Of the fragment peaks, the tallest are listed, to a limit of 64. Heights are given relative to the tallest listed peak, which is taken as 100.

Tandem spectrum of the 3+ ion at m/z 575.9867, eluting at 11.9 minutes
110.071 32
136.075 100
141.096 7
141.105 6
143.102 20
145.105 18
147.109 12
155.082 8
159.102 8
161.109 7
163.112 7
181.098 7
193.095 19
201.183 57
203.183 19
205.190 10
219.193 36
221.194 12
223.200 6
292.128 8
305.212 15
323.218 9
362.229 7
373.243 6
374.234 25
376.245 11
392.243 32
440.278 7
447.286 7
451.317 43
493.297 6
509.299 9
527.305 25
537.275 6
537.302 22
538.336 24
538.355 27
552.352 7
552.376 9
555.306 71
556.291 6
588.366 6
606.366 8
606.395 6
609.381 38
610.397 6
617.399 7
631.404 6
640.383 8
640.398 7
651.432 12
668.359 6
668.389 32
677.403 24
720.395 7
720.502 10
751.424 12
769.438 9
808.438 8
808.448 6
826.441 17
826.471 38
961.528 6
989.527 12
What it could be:
* [iTRAQ8plex]-SYITGYQASK[iTRAQ8plex]: 99%
Error: -10.2 ppm
Backbone bonds with an ion: 9 of 9
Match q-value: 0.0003
Observed mass: 1724.938 Da
Residues the ladder does not order: none
What each peak is:
imm. Y 136.075
internal-YQ 292.128
whole tag 305.212
b1 392.243
y1 451.317
a2 527.305
b2-H2O 537.302
y2 538.355
b2 555.306
y3 609.381
a3 640.398
b3 668.389
b4-H2O 751.424
b4 769.438
b5-H2O 808.448
b5 826.471
a6 961.528
b6 989.527

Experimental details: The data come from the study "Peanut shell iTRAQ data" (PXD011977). Sample organism: Arachis hypogaea. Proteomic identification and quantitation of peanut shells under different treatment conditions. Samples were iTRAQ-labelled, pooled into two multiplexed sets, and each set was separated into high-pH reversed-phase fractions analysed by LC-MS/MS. Sample conditions: run type: fraction series; material: shell; extract: high-pH reversed-phase peptide fraction; itraq channels: mixed treatment conditions. The digest was prepared with trypsin. MS/MS acquired on TripleTOF 5600.